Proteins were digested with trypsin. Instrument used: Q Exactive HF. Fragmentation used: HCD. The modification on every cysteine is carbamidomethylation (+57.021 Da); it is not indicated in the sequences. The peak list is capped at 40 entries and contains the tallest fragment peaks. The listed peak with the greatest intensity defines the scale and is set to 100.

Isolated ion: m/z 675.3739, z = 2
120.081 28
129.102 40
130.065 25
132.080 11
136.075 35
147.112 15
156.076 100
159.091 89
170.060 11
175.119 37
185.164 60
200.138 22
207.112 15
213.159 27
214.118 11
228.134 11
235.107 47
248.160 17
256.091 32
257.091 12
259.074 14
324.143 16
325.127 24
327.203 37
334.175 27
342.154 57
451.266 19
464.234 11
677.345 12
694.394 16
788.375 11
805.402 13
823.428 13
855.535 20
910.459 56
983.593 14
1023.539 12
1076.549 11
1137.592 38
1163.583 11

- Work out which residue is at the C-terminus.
  Arginine, R.

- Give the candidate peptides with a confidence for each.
  #1 LVNLSEKDYIR, probability 0.99

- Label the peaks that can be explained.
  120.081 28 ?
129.102 40 ?
130.065 25 ?
132.080 11 ?
136.075 35 immonium Y
147.112 15 ?
156.076 100 ?
159.091 89 ?
170.060 11 ?
175.119 37 y1
185.164 60 a2
200.138 22 ?
207.112 15 ?
213.159 27 b2
214.118 11 ?
228.134 11 ?
235.107 47 ?
248.160 17 ?
256.091 32 ?
257.091 12 ?
259.074 14 ?
324.143 16 ?
325.127 24 ?
327.203 37 b3
334.175 27 ?
342.154 57 ?
451.266 19 y3
464.234 11 ?
677.345 12 ?
694.394 16 y5
788.375 11 ?
805.402 13 ?
823.428 13 y6
855.535 20 ?
910.459 56 y7
983.593 14 ?
1023.539 12 y8
1076.549 11 ?
1137.592 38 y9
1163.583 11 ?